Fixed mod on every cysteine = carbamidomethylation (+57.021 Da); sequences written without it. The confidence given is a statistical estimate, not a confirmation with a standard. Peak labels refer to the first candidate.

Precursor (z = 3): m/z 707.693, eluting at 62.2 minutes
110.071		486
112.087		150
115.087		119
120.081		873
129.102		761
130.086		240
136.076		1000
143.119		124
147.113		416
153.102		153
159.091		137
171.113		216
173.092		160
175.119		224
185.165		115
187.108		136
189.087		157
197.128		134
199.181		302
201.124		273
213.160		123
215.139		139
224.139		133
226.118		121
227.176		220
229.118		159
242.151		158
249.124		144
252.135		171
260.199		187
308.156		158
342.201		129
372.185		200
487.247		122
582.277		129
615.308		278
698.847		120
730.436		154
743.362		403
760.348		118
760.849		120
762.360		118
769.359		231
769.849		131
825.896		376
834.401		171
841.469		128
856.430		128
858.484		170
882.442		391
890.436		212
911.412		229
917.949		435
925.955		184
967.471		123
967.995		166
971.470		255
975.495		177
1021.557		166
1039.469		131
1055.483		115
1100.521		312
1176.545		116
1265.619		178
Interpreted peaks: 147.113 -> y1 +K, 260.199 -> y2 +I, 730.436 -> y6, 858.484 -> y7 +Q, 1021.557 -> y8 +Y, 1265.619 -> y10 +DE, 487.247 -> b4, 615.308 -> b5 +Q, 308.156 -> b5(2+), 743.362 -> b6 +Q, 372.185 -> b6(2+), 856.430 -> b7 +L, 971.470 -> b8 +D, 1100.521 -> b9 +E, 760.849 -> b12(2+) +YQE, 129.102 -> y1-H2O, 130.086 -> y1-NH3, 841.469 -> y7-NH3, 342.201 -> int(LLD), 112.087 -> imm. R-NH3, 136.076 -> imm. Y
ID: ARMQQQLDEYQELLDIK (prob. 99%)
Modifications: none
Molecular formula: C91H149N25O31S
Calculated monoisotopic mass: 2120.0572 Da
Matched intensity: 40%
Bonds covered: 11 of 16
Order taken from the database: A1-Q4, L13-D15

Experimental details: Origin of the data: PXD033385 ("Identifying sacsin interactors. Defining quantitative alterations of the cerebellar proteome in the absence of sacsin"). Species in the dataset: Homo sapiens and Mus musculus. Recorded for this sample: strain: C57BL/6; material: cerebellum; genotype: wild type; extract: whole tissue lysate (8 M urea); method: Orbitrap Exploris 480. Digestion was done with trypsin. Peptides were fragmented with HCD.